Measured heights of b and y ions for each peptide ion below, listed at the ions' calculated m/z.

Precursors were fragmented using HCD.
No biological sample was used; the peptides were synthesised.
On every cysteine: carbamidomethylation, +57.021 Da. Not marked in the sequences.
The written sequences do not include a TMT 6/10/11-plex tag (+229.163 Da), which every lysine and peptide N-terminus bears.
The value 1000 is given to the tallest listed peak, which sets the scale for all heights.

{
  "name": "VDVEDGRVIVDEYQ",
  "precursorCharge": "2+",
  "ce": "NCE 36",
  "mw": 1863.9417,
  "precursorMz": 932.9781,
  "mz_values": [444.27,787.40,1078.55,329.24,844.42,543.33,672.38,1421.69,1193.58,1322.62,597.29,1021.53,1536.72],
  "intensity_values": [1000,528,490,377,321,226,170,76,57,57,38,19,19],
  "assignment": ["b2","b5","y9","b1","b6","b3","b4","y12","y10","y11","y10++","y8","y13"]
}

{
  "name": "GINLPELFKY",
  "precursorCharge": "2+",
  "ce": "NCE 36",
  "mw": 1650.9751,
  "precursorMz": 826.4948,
  "mz_values": [514.32,1025.59,627.40,287.19,400.28,853.50,539.34,686.41,735.96,799.49,966.58,1113.65,1252.71,1138.67,928.53,724.46,1365.80],
  "intensity_values": [1000,920,740,300,290,290,280,250,240,230,160,120,120,100,70,30,20],
  "assignment": ["b3","y6","b4","b1","b2","b6","y2","y3","b9++","y4","b7","b8","y8","y7","y5","b5","y9"]
}

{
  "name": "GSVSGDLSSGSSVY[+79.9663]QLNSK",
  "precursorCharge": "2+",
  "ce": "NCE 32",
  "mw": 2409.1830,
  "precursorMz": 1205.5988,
  "mz_values": [732.37,463.31,577.35,376.28,473.29,845.46,560.32,690.43,932.49,818.49,1061.52,1391.68,1334.66,1019.52,1163.57,1076.54,1247.62,1250.61,1592.70,1565.74,287.19,374.22],
  "intensity_values": [1000,560,420,400,370,340,300,300,280,190,180,180,160,150,150,140,140,130,130,120,110,110],
  "assignment": ["b6","y2","y3","y1","b3","b7","b4","y4","b8","y5","y6","y10","y9","b9","b11","b10","y8","b12","b14","y12","b1","b2"]
}

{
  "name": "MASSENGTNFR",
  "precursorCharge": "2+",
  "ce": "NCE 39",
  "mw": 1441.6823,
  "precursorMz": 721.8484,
  "mz_values": [361.21,175.12,1082.49,432.25,735.35,708.34,519.28,1011.45,606.31,906.42,849.40,1121.51,1268.58,322.19,924.42,1007.47,594.30,837.38,436.23,537.28],
  "intensity_values": [1000,860,650,600,580,540,460,350,330,290,280,240,230,220,200,190,170,120,110,60],
  "assignment": ["b1","y1","y10","b2","b5","y6","b3","y9","b4","b7","b6","b9","b10","y2","y8","b8","y5","y7","y3","y4"]
}

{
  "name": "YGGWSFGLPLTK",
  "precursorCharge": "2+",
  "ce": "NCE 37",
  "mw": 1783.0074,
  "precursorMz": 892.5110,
  "mz_values": [687.46,984.48,1097.56,376.28,477.32,780.39,393.23,507.28,693.36,857.57,927.46,450.26,1091.67,1004.63,800.54,1391.79,590.41,1307.70,1277.75,1334.77,1408.75,1194.61],
  "intensity_values": [1000,440,380,310,270,210,200,180,180,170,130,110,110,90,70,50,40,40,20,20,20,10],
  "assignment": ["y4","b7","b8","y1","y2","b5","b1","b3","b4","y6","b6","b2","y8","y7","y5","y11","y3","b10","y9","y10","b11","b9"]
}

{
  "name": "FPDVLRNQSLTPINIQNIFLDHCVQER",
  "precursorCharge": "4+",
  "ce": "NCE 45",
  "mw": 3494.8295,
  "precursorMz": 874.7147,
  "mz_values": [828.38,750.92,377.24,589.32,913.01,643.86,175.12,700.40,691.32,1203.56,855.99,943.41,1056.49,688.39,531.29,600.34,799.45,801.47,432.22,536.31,479.29,304.16,414.69,1500.84,969.55,1430.68,1334.74,472.21,957.57,1286.71,1399.79,474.29,602.28,1671.83,266.15],
  "intensity_values": [1000,890,640,600,500,490,450,390,320,250,240,230,200,190,180,180,130,120,110,100,80,60,60,60,50,50,40,30,30,30,30,20,20,20,10],
  "assignment": ["y6","b11++","b1","b3","b14++","b9++","y1","b10++","y5","y9","b13++","y7","y8","b4","y4","b8++","b12++","b5","y3","b7++","b6++","y2","y6++","b11","b15++","y11","b21++","y7++","b6","b9","b10","b2","y9++","y13","y4++"]
}

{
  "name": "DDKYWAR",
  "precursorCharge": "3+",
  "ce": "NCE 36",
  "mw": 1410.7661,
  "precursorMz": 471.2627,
  "mz_values": [175.12,476.78,490.78,619.33,583.82,460.22,409.24,534.30,345.20,432.24,246.16],
  "intensity_values": [1000,880,780,610,580,410,360,350,180,90,80],
  "assignment": ["y1","y5++","b4++","b6++","b5++","b2","b3++","y6++","b1","y3","y2"]
}

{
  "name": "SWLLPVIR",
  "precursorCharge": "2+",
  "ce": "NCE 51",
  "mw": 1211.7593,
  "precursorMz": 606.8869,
  "mz_values": [616.37,503.28,175.12,317.20,729.45,484.32,288.20,597.41,710.49,387.27],
  "intensity_values": [1000,990,830,700,320,250,110,60,50,30],
  "assignment": ["b3","b2","y1","b1","b4","y4","y2","y5","y6","y3"]
}

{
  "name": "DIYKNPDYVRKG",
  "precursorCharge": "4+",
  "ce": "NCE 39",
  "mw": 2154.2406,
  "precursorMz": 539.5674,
  "mz_values": [426.27,652.87,546.83,345.20,489.80,433.30,604.36,458.28,532.31,621.34,734.40,295.20,344.74,566.66,589.33,595.35,483.78,851.53,1063.61,1177.65],
  "intensity_values": [1000,580,290,180,170,150,120,100,70,40,30,20,20,20,20,20,10,10,10,10],
  "assignment": ["y5++","b7++","b5++","b1","b4++","y2","y11+++","b2","y7++","b3","b8++","y3++","y4++","y10+++","y8++","b6++","y6++","y5","y7","y8"]
}

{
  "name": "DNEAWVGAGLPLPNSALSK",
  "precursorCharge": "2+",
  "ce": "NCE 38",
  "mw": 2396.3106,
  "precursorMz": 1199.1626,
  "mz_values": [945.56,659.32,845.40,376.28,588.28,1155.69,944.47,463.31,1129.55,576.39,1242.63,1001.49,345.20,1072.53,734.46,647.43,459.24,1453.86,1325.80,1268.78,848.50,1396.84,1452.77],
  "intensity_values": [1000,850,810,630,570,520,430,380,330,260,250,230,210,170,150,140,120,100,80,40,30,30,30],
  "assignment": ["y7","b4","b5","y1","b3","y9","b6","y2","b9","y3","b10","b7","b1","b8","y5","y4","b2","y13","y11","y10","y6","y12","b12"]
}

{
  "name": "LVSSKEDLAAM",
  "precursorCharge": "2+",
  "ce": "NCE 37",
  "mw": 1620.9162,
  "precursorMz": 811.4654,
  "mz_values": [609.36,701.42,665.90,343.25,736.94,442.32,551.85,487.33,529.35,1180.61,1279.68,150.06,616.39,221.10,1006.54,1093.58,1217.71],
  "intensity_values": [1000,390,260,230,170,110,70,40,40,40,40,20,20,10,10,10,10],
  "assignment": ["b7++","b9++","b8++","b1","b10++","b2","b6++","b5++","b3","y9","y10","y1","b4","y2","y7","y8","b7"]
}